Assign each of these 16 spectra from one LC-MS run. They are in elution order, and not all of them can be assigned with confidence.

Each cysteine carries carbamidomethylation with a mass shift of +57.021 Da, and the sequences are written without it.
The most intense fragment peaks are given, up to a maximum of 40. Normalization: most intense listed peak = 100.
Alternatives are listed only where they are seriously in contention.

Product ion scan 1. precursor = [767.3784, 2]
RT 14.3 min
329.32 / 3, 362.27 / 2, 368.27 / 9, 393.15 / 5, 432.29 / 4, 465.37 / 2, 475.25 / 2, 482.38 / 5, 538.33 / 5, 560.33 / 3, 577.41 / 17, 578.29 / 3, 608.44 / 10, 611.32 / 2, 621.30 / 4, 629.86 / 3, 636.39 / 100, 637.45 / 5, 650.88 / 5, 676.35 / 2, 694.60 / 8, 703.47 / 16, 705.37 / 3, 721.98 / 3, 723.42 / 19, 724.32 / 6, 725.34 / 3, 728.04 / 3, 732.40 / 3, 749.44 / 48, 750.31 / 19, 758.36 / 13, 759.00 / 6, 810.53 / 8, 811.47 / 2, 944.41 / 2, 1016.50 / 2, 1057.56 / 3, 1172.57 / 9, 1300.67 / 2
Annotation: -
Top candidate: unknown
Measured neutral mass: 1532.742 Da

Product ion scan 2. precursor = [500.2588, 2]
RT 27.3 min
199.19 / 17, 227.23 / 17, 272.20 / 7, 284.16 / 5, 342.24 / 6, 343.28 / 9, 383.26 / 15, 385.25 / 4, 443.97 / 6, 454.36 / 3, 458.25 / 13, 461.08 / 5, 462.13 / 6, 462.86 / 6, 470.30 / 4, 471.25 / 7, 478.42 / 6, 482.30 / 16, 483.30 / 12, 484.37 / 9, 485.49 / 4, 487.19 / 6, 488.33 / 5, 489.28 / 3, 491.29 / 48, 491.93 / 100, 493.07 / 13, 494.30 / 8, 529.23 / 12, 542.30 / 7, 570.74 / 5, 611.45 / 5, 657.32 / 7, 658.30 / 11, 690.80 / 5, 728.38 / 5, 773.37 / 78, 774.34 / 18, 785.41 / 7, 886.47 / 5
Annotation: 199.19 [a2+], 227.23 [b2+], 272.20 [y2+], 342.24 [b3+], 343.28 [y3+], 443.97 [y8++], 458.25 [y4+], 471.25 [b4+], 491.29 [p-H2O++], 529.23 [y5+], 542.30 [b5+], 657.32 [b6+], 658.30 [y6+], 728.38 [b7+], 773.37 [y7+], 774.34 [y7+ 13C], 886.47 [y8+]
Top candidate: ILDEADAPR
ID confidence: firm
Calculated monoisotopic mass: 998.5033 Da; Measured neutral mass: 998.503 Da

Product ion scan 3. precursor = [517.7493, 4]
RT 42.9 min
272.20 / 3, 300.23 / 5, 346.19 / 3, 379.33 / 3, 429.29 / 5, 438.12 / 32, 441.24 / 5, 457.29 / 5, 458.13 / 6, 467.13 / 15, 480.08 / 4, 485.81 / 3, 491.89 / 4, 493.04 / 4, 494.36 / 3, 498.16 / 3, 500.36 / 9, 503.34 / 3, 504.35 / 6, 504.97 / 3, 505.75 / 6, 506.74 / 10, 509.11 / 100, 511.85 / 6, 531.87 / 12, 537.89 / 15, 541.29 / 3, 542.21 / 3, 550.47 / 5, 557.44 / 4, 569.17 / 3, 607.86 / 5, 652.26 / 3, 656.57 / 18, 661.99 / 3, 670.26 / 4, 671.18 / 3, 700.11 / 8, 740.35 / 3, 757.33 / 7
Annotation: 438.12 [y11+++], 458.13 [b4+], 467.13 [y12+++], 506.74 [y8++], 537.89 [y14+++], 550.47 [y9++], 607.86 [y10++], 652.26 [b6-H2O+], 656.57 [y11++], 670.26 [b6+], 700.11 [y12++]
Top candidate: QAEEPDSPDSVSSWHLKR
ID confidence: good
Calculated monoisotopic mass: 2066.9657 Da; Measured neutral mass: 2066.968 Da

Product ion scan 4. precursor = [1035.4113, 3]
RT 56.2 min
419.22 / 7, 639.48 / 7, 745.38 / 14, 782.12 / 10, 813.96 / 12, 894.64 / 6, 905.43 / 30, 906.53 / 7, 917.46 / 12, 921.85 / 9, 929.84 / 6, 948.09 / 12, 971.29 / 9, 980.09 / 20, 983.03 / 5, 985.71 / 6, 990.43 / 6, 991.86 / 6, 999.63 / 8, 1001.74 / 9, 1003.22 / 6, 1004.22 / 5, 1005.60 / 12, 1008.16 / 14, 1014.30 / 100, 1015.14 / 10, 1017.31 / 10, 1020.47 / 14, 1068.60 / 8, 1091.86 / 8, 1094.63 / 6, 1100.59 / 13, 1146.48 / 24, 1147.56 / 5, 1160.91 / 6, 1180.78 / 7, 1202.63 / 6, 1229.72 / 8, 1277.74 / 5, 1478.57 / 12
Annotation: 419.22 [y3+], 639.48 [y10++], 745.38 [y6+], 905.43 [y7+], 906.53 [y7+ 13C], 917.46 [b7+], 980.09 [y16++], 1014.30 [b8-NH3+], 1015.14 [b8-NH3+ 13C], 1020.47 [y8+], 1094.63 [y18++], 1100.59 [b18++], 1146.48 [b9+], 1147.56 [b9+ 13C], 1277.74 [y10+], 1478.57 [b12+]
Top candidate: AWLCDRDNDCGDM[Oxidation]SDEKDCPTQPFR
ID confidence: good
Calculated monoisotopic mass: 3103.2165 Da; Measured neutral mass: 3103.212 Da

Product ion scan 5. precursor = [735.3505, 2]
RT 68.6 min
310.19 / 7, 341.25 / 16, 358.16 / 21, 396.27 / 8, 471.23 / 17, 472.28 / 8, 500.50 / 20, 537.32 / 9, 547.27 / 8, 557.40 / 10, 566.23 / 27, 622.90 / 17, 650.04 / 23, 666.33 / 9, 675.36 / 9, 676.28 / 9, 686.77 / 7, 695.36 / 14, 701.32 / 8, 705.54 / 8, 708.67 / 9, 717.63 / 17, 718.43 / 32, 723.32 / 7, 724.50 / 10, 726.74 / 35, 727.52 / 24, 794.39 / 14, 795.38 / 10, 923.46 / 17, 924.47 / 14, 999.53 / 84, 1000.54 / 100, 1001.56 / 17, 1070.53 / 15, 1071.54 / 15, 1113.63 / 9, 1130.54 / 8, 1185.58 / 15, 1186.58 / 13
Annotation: 310.19 [y2+], 537.32 [y4+], 547.27 [b5+], 650.04 [y10++], 666.33 [y5+], 726.74 [p-H2O++], 794.39 [y6+], 923.46 [y7+], 1070.53 [y8+], 1185.58 [y9+], 1186.58 [y9+ 13C]
Top candidate: GNLDFEQENLYK
ID confidence: firm
Calculated monoisotopic mass: 1468.6834 Da; Measured neutral mass: 1468.686 Da

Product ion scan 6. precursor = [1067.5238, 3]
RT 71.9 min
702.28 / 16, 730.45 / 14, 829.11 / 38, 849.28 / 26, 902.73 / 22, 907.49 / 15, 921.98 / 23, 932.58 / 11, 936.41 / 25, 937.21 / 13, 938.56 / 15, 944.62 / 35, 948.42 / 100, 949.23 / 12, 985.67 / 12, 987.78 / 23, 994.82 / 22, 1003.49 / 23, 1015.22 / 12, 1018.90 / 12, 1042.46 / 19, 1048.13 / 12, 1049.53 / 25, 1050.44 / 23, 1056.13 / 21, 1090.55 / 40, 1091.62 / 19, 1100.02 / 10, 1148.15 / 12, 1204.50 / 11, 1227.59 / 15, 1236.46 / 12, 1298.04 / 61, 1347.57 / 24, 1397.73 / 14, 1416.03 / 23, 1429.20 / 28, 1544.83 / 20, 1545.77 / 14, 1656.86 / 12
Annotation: 730.45 [y7+], 829.11 [y16++], 902.73 [y17++], 907.49 [b9+], 987.78 [b18++], 1003.49 [y10+], 1056.13 [b19++], 1090.55 [y11+], 1091.62 [y11+ 13C], 1100.02 [b20++], 1227.59 [y12+], 1236.46 [b23++], 1298.04 [y24++ or b25-H2O++], 1347.57 [y25++], 1397.73 [b13+], 1416.03 [y26++], 1544.83 [b14+], 1545.77 [b14+ 13C], 1656.86 [y16+]
Top candidate: ASLVHVGSRPYTEFPFGQHSSGEAAQDAVR
ID confidence: good
Calculated monoisotopic mass: 3199.5435 Da; Measured neutral mass: 3199.550 Da

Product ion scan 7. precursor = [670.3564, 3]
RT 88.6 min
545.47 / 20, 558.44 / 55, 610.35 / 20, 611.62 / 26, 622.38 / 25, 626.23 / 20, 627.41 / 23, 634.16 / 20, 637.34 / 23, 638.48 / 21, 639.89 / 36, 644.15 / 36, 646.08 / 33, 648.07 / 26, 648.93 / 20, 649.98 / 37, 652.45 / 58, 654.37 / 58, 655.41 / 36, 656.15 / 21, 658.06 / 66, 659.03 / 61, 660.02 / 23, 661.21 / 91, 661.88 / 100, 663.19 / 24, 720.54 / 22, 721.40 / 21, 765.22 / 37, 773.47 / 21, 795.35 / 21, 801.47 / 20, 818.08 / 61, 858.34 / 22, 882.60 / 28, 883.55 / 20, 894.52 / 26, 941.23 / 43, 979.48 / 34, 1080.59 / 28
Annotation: 558.44 [y10++], 627.41 [y6-NH3+], 644.15 [y6+], 773.47 [y7+], 818.08 [y15++], 882.60 [b16++], 894.52 [b8+], 941.23 [y17++]
Top candidate: KFVPHGDIPNMEDVLAVK
ID confidence: good
Calculated monoisotopic mass: 2008.0452 Da; Measured neutral mass: 2008.047 Da

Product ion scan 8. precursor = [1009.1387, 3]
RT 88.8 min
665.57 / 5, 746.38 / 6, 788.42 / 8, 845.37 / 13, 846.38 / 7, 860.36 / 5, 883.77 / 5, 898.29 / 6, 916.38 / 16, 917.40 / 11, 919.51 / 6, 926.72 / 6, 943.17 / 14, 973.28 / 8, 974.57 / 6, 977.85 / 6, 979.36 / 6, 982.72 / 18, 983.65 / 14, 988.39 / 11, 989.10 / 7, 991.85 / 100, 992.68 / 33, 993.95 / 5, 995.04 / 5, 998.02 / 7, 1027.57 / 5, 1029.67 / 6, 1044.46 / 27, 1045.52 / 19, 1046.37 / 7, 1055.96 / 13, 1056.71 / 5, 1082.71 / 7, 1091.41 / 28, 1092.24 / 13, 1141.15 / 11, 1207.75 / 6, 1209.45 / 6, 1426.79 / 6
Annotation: 665.57 [y10++], 746.38 [b6+], 788.42 [y6+], 845.37 [b7+], 846.38 [b7+ 13C], 916.38 [y7+ or b8+], 943.17 [y16++], 973.28 [b9+], 982.72 [y17-H2O++], 991.85 [y17++], 1029.67 [y8+], 1044.46 [b10+], 1045.52 [b10+ 13C], 1055.96 [y19++ or b20++], 1091.41 [y20++]
Top candidate: TFEACHVAGAPPGTGQDNWLQTHFVER
ID confidence: good
Calculated monoisotopic mass: 3024.3937 Da; Measured neutral mass: 3024.394 Da

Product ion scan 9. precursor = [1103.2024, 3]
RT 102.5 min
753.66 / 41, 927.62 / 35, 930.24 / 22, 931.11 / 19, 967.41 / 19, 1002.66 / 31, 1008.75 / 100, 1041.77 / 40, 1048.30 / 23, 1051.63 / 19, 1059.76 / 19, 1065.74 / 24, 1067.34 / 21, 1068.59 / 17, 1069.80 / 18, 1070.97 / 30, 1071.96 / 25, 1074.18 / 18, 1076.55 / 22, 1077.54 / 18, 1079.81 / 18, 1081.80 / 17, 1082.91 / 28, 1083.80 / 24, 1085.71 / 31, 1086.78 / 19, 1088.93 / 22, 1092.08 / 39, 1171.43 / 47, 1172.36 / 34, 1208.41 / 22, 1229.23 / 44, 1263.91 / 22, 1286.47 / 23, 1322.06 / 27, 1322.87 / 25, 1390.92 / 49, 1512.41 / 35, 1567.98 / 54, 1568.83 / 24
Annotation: 753.66 [y13++], 927.62 [y24+++], 967.41 [b9+], 1059.76 [b19++], 1171.43 [y20++], 1208.41 [b11+], 1286.47 [y22++], 1322.06 [y23++]
Top candidate: WVGADHADDIQYVFGKPFATPTGYRPQDR
ID confidence: tentative
Measured neutral mass: 3306.585 Da

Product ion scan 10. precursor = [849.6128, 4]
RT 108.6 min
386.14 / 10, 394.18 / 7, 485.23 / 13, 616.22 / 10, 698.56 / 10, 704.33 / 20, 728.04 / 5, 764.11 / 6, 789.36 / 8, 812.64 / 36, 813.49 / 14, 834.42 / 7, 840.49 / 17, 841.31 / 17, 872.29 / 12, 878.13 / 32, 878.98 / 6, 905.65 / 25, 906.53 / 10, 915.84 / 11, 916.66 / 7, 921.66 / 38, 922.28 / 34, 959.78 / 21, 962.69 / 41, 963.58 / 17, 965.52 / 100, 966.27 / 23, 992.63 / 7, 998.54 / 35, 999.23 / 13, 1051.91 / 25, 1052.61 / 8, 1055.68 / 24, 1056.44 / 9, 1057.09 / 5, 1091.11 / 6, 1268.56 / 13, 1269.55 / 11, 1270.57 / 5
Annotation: 386.14 [b3-H2O+], 485.23 [b4-H2O+], 616.22 [b5-H2O+], 704.33 [y17+++], 764.11 [y12++], 812.64 [y13++], 905.65 [y15++], 921.66 [y23+++], 962.69 [y16++], 965.52 [y24+++], 998.54 [y25+++ or b8-NH3+], 1055.68 [y17++], 1268.56 [b11-H2O+]
Top candidate: ENCVMMLHTGLWNDAPCDSEKDGWICEK
ID confidence: good
Calculated monoisotopic mass: 3394.4185 Da; Measured neutral mass: 3394.422 Da

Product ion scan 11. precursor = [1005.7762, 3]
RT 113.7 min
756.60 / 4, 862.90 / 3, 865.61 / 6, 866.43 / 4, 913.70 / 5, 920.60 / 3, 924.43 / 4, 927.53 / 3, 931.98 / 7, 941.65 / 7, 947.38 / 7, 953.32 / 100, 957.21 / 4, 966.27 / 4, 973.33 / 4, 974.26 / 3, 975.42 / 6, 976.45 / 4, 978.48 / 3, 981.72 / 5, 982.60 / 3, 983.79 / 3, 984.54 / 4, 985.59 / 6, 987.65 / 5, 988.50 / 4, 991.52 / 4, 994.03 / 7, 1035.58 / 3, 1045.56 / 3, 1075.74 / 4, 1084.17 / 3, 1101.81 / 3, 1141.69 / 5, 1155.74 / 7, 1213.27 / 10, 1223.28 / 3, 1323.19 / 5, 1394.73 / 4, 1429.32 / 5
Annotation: 756.60 [y14++], 862.90 [y16++], 953.32 [y25+++], 994.03 [y18++], 1075.74 [y19++], 1155.74 [y20++], 1213.27 [y21++], 1323.19 [y23++], 1429.32 [y25++]
Top candidate: ASPDGYDCYFDNVGGEFSNTVIGQM[Oxidation]KK
ID confidence: good
Calculated monoisotopic mass: 3014.3062 Da; Measured neutral mass: 3014.307 Da

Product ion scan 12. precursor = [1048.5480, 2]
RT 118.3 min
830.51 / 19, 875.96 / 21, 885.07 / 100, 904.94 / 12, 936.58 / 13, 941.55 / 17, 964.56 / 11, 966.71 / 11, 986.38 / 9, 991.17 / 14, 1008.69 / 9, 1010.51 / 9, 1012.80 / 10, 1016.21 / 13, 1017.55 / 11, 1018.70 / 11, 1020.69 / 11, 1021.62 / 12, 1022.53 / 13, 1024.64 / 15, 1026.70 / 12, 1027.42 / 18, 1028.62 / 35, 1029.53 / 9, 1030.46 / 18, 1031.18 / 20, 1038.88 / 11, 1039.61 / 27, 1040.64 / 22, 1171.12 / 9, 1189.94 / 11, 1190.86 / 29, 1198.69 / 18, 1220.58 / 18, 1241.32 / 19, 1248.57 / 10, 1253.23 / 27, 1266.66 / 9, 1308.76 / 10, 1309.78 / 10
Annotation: 830.51 [y7+], 885.07 [y16++], 1198.69 [y11+], 1248.57 [b12-H2O+], 1266.66 [b12+]
Top candidate: VDIPCNAQGTPLPVITWSK
ID confidence: good
Calculated monoisotopic mass: 2095.0772 Da; Measured neutral mass: 2095.081 Da

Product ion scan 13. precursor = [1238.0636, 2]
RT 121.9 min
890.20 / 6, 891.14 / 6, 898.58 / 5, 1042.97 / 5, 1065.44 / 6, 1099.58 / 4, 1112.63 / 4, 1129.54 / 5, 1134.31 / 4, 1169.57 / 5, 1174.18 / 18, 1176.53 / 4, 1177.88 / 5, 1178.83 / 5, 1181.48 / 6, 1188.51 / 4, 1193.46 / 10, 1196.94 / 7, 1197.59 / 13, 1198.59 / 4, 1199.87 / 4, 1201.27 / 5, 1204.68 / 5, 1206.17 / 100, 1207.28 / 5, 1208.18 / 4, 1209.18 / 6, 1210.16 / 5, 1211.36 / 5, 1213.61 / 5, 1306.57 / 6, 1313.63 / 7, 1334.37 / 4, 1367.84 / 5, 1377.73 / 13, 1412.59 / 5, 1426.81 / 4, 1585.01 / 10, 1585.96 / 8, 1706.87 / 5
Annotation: 1042.97 [y17++], 1065.44 [y8+], 1099.58 [y18++], 1169.57 [b10+], 1176.53 [y9-NH3+], 1193.46 [y9+], 1306.57 [y10+], 1377.73 [y11+], 1706.87 [y14+]
Top candidate: NYISQYSEIAIQMMM[Oxidation]HM[Oxidation]QPK
ID confidence: speculative
Not ruled out: NYISQYSEIAIQMM[Oxidation]MHM[Oxidation]QPK (speculative); NYISQYSEIAIQMM[Oxidation]M[Oxidation]HMQPK (speculative); NYISQYSEIAIQM[Oxidation]MMHM[Oxidation]QPK (speculative)
The site of the modification is ambiguous.
Measured neutral mass: 2474.113 Da

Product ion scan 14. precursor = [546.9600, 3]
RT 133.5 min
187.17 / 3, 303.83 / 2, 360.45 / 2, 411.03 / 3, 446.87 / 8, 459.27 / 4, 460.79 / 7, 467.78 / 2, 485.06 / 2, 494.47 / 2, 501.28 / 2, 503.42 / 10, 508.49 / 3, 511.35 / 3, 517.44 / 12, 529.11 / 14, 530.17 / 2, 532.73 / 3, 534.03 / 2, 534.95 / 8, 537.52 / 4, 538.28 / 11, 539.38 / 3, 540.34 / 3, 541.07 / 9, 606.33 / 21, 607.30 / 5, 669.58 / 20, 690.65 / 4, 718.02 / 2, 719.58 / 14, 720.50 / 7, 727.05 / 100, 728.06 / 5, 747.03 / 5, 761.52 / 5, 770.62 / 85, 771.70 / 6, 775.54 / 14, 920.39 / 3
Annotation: 187.17 [b2+], 360.45 [y6++], 459.27 [y4+], 460.79 [b7++], 517.44 [b8++], 541.07 [p-H2O+++], 606.33 [y5+], 607.30 [y5+ 13C], 669.58 [y10++], 690.65 [b11++], 719.58 [y6+], 720.50 [y6+ 13C], 727.05 [y11++], 747.03 [b12++], 761.52 [y12-H2O++], 770.62 [y12++], 920.39 [b7+]
Top candidate: VSDFREWIFQAIK
ID confidence: firm
Calculated monoisotopic mass: 1637.8566 Da; Measured neutral mass: 1637.858 Da

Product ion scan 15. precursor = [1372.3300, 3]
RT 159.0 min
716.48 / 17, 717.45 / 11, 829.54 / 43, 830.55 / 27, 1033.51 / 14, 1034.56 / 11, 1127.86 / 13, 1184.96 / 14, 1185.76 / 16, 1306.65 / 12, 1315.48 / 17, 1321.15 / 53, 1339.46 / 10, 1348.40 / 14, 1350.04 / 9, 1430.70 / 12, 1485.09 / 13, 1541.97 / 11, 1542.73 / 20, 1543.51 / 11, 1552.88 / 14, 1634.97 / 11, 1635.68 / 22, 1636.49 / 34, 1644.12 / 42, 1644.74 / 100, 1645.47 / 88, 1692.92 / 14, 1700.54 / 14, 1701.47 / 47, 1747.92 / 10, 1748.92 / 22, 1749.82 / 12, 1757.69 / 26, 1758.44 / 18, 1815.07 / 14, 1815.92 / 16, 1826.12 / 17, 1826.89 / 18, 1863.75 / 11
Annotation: 716.48 [y6+ or b7+], 829.54 [b8+], 830.55 [b8+ 13C], 1033.51 [y9+], 1034.56 [y9+ 13C], 1184.96 [b21++], 1541.97 [b27++], 1542.73 [y26-H2O++], 1634.97 [y28-H2O++], 1644.12 [y28++], 1700.54 [y29++ or b30++], 1747.92 [y15+ or b31-H2O++]
Top candidate: GVPVLHLIPSPFPEVWHTMDDNEENLDESTIDNLNK
ID confidence: tentative
Measured neutral mass: 4113.968 Da

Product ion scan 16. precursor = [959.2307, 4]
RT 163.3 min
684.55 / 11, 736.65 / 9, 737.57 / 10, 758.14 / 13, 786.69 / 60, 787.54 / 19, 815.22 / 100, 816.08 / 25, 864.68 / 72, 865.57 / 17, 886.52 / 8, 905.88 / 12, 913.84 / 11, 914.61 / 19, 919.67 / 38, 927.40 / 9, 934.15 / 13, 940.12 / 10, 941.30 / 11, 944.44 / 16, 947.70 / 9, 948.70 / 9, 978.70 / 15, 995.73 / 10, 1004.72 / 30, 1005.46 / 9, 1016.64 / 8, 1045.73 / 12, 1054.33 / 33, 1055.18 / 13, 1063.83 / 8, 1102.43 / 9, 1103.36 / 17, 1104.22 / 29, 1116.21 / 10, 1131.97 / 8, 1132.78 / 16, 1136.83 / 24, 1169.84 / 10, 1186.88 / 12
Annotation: 684.55 [y12++], 758.14 [y13++], 786.69 [y14++], 815.22 [y15++], 864.68 [y16++], 886.52 [b8-H2O+], 978.70 [y18++], 1004.72 [b17++], 1054.33 [b18++], 1116.21 [y20++], 1131.97 [b20++]
Top candidate: AVLETWGFNTNQEIFQEVVGGFPSQAQVTVHCLK
ID confidence: good
Calculated monoisotopic mass: 3832.8883 Da; Measured neutral mass: 3832.894 Da

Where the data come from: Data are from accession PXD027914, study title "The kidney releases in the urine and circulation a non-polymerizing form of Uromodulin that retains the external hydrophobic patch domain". Species: Homo sapiens. Conditions of this sample: method: Orbitrap Fusion Lumos, trypsin digest, CID. Digestion of the proteins employed trypsin. Fragment ions were generated by CID. Expect fragment mass errors of up to 0.5 m/z.